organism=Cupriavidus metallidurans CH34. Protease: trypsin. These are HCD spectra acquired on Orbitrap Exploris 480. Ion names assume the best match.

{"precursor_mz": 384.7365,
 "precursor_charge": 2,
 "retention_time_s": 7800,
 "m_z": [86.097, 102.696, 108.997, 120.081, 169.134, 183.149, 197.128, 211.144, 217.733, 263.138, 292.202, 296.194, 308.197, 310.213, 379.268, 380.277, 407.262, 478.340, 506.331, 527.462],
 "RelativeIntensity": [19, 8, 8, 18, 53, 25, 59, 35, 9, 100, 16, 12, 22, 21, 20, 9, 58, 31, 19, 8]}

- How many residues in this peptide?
  7 residues.

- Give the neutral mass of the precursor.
  The expression (m/z − 1.00728) × 2 evaluates to 767.458 Da.

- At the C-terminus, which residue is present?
  F, that is, phenylalanine.

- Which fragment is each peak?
  86.10 -> immonium L/I | 120.08 -> immonium F | 169.13 -> a2 | 183.15 -> int. PL-CO | 197.13 -> b2 | 211.14 -> int. PL | 263.14 -> y2 | 292.20 -> b3-H2O | 308.20 -> int. PLP | 310.21 -> b3 | 379.27 -> a4 | 407.26 -> b4 | 478.34 -> a5 | 506.33 -> b5

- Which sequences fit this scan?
  VPLPVPF
Estimated probability: 85%

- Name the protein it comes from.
  Ribosomal large subunit pseudouridine synthase D (rluD, Q1LNP0), residues 324 to 330.